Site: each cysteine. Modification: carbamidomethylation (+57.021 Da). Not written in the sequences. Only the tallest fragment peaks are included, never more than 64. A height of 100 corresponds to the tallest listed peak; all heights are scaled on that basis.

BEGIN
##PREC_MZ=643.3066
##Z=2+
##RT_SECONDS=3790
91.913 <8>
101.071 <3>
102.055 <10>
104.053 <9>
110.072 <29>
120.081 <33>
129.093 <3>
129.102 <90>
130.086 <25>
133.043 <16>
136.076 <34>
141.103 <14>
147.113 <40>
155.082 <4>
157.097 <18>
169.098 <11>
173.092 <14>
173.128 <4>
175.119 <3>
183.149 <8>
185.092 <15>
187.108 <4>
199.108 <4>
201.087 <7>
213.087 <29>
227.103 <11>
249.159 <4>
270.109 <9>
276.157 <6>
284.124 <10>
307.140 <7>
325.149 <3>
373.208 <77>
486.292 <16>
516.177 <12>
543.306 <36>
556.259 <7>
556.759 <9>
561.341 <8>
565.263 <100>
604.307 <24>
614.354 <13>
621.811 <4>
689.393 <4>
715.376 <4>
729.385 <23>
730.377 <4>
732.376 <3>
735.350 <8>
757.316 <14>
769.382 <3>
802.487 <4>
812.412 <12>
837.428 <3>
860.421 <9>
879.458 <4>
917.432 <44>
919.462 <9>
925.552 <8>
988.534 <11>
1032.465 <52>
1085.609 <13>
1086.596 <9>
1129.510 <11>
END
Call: (+43.01)-LPDGMDQLPEK
Posterior probability: 0.99
Also possible: n/a
Modifications: carbamylation on the N-terminus
Formula: C54H88N14O20S
Intensity explained: 61%
Measured neutral mass: 1284.599 Da
Interpreted peaks: {"y1": 147.113, "y2": 276.157, "y3": 373.208, "y4": 486.292, "y5": 614.354, "y6": 729.385, "y7": 860.421, "y8": 917.432, "y9": 1032.465, "y10": 1129.510, "y10^2": 565.263, "b1": 157.097, "y1-NH3": 130.086, "y10-H2O^2": 556.259, "y10-NH3^2": 556.759, "a1": 129.102, "PD-CO internal": 185.092, "PE-CO internal": 199.108, "PD internal": 213.087, "PE internal": 227.103, "PDG internal": 270.109, "PDGMD internal": 516.177, "imm(Q)": 101.071, "imm(E)": 102.055, "imm(M)": 104.053}

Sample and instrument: Taxonomy: Homo sapiens. Sample conditions: strain: U2OS; treatment: hydroxyurea; time: 24 h; extract: His10-SUMO-2 conjugate purification (denaturing). Protein cleavage by trypsin. For these spectra the fragmentation method was HCD.